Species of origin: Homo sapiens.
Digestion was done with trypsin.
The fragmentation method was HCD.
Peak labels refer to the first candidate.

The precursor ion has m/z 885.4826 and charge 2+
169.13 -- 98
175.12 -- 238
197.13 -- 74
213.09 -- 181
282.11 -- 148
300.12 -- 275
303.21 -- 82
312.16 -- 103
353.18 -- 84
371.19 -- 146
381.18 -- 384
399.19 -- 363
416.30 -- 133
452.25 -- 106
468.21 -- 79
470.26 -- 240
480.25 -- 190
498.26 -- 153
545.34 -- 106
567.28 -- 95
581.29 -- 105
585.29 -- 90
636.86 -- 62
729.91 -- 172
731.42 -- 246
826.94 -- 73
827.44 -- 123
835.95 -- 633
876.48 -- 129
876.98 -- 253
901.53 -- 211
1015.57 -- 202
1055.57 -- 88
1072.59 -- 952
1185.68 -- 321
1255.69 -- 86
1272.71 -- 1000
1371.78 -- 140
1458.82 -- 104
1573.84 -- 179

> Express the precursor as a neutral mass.
1768.951 Da, i.e. (m/z − 1.00728) × 2.

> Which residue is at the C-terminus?
R, that is, arginine.

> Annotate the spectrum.
  175.12 y1
  303.21 y2
  416.30 y3
  545.34 y4
  731.42 y5
  901.53 y7
  1015.57 y8
  1072.59 y9
  1185.68 y10
  1272.71 y11
  636.86 y11^2
  1371.78 y12
  1458.82 y13
  729.91 y13^2
  1573.84 y14
  835.95 y15^2
  197.13 b2
  312.16 b3
  399.19 b4
  498.26 b5
  585.29 b6
  1055.57 y9-NH3
  1255.69 y11-NH3
  826.94 y15-H2O^2
  827.44 y15-NH3^2
  381.18 b4-H2O
  480.25 b5-H2O
  567.28 b6-H2O
  169.13 a2
  371.19 a4
  470.26 a5
  876.48 p-H2O^2
  876.98 p-NH3^2
  213.09 int PD
  282.11 int PDS-H2O
  300.12 int PDS

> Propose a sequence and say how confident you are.
VPDSVSLGNGIWELKR
Posterior probability: 0.99